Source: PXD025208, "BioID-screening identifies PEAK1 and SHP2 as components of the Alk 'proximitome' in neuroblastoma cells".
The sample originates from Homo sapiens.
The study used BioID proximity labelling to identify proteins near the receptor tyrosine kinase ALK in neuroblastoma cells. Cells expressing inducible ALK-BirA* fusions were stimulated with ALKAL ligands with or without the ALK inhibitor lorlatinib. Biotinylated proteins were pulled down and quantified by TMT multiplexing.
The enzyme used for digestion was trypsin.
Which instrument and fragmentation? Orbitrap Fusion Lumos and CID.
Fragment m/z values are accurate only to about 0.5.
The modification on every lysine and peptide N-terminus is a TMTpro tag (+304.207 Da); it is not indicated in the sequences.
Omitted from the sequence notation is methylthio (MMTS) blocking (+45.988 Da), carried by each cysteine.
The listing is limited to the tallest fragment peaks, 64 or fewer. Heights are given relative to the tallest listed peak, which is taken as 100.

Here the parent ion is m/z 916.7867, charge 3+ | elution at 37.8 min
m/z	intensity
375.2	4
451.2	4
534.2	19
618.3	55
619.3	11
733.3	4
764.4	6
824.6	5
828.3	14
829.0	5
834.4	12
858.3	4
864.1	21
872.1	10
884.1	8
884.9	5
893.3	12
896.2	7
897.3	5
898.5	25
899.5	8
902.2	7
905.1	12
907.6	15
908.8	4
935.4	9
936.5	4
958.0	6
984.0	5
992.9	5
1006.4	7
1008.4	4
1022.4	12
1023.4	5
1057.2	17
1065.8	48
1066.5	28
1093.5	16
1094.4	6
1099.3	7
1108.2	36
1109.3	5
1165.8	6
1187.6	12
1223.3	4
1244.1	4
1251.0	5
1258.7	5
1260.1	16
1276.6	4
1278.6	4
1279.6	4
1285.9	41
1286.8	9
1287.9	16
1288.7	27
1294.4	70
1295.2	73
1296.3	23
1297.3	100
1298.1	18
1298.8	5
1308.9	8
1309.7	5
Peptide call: NDTEEESNKSATTDNEISR
Reliability: 99%
Elemental formula: C98[13C]14H184N28[15N]4O47
Mass error: +1.5 ppm
Explained intensity: 44%
Backbone bonds with an ion: 13 of 18
Source protein: Vezatin (VEZT, Q9HBM0)
Position in protein: 642-660
Organism: Homo sapiens
Measured neutral mass: 2747.338 Da
Peak identities:
375.2	4	y3
451.2	4	?
534.2	19	b2
618.3	55	y5
619.3	11	y5 isotope
733.3	4	y6
764.4	6	b4
824.6	5	?
828.3	14	b9²⁺
829.0	5	?
834.4	12	y7
858.3	4	?
864.1	21	y13²⁺
872.1	10	b10²⁺
884.1	8	?
884.9	5	?
893.3	12	b5
896.2	7	?
897.3	5	?
898.5	25	b11-H2O²⁺
899.5	8	?
902.2	7	?
905.1	12	?
907.6	15	b11²⁺
908.8	4	?
935.4	9	y8
936.5	4	y8 isotope
958.0	6	b12²⁺
984.0	5	y15-H2O²⁺
992.9	5	y15²⁺
1006.4	7	y9
1008.4	4	b13²⁺
1022.4	12	b6
1023.4	5	b6 isotope
1057.2	17	b14-H2O²⁺ or y16²⁺
1065.8	48	b14²⁺
1066.5	28	?
1093.5	16	y10
1094.4	6	y10 isotope
1099.3	7	?
1108.2	36	y17²⁺
1109.3	5	?
1165.8	6	?
1187.6	12	b16²⁺
1223.3	4	?
1244.1	4	b17²⁺
1251.0	5	?
1258.7	5	?
1260.1	16	?
1276.6	4	?
1278.6	4	b18-H2O²⁺
1279.6	4	?
1285.9	41	?
1286.8	9	?
1287.9	16	b18²⁺
1288.7	27	?
1294.4	70	?
1295.2	73	?
1296.3	23	?
1297.3	100	?
1298.1	18	?
1298.8	5	?
1308.9	8	?
1309.7	5	?